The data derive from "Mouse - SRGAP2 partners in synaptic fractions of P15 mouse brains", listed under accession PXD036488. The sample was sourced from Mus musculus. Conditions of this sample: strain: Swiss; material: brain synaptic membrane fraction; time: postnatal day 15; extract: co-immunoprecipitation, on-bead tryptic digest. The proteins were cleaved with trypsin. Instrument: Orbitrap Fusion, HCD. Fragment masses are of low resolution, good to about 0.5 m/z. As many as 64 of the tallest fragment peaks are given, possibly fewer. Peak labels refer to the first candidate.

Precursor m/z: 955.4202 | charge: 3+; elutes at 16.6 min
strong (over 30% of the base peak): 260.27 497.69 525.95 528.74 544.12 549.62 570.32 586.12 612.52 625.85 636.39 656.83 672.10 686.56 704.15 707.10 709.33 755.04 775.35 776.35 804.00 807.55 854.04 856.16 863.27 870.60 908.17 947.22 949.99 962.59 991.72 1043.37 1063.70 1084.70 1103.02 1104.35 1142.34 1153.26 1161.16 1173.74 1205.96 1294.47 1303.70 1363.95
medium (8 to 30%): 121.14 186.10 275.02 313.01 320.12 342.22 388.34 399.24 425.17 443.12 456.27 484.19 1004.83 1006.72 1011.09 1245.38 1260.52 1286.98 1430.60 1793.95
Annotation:
260.27	y2
863.27	y8
962.59	y9
775.35	y14(2+)
947.22	y17(2+)
704.15	y19(3+)
1104.35	y20(2+)
1161.16	y21(2+)
443.12	b4
544.12	b5
1430.60	b13
1245.38	b23(2+)
425.17	b4-H2O
1260.52	y23-NH3(2+) or y23-H2O(2+)
Match: (-17.03)-QSEDTNPESKESDTKNEVNGTSEDIK (90%)
Modified residues: cyclisation to pyroglutamate on the N-terminus | Explained intensity: 25% | Backbone bonds with an ion: 11 of 25 | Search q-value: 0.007 | Taxon: Mus musculus | Observed mass: 2863.239 Da | Order taken from the database: Q1-D4, E8-S9, K10-S12, T14-E17, N19-E23, I25-K26